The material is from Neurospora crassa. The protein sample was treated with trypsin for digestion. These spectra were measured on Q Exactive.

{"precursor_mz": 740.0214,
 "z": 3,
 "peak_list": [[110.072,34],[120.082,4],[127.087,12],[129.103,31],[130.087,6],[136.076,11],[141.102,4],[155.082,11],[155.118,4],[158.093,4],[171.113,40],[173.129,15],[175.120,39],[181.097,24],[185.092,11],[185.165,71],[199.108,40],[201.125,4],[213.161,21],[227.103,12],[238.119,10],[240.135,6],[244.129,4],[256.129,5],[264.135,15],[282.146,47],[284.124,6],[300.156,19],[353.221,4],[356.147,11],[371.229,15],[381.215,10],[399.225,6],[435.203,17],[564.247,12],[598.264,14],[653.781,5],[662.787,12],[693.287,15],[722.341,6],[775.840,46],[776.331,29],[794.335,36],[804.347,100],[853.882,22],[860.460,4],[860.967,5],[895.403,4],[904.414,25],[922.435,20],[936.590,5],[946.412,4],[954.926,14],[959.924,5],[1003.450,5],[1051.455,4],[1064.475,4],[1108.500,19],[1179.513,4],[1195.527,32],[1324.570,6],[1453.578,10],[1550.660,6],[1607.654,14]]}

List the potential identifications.
VLPTTVGPEESGEKTEEMER (confidence 0.99)

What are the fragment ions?
127.087: int GP-28
155.082: int GP
158.093: y1-17
171.113: int PT-28
173.129: int TV-28
175.120: y1
181.097: int PT-18
185.165: a2
199.108: int PT
201.125: int TV
213.161: b2
227.103: int PE
282.146: int PTT-18
284.124: int GPE
300.156: int PTT
356.147: int PEE
399.225: int PTTV
435.203: y3
564.247: y4
598.264: y10^2
653.781: y11-18^2
662.787: y11^2
693.287: y5
775.840: y13^2
776.331: y6-18
794.335: y6
804.347: y14^2
853.882: y15^2
895.403: y16-18^2
904.414: y16^2
922.435: y7
946.412: y17-17^2
954.926: y17^2
1003.450: y18^2
1051.455: y8
1108.500: y9
1195.527: y10
1324.570: y11
1550.660: y13
1607.654: y14

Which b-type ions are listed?
b2.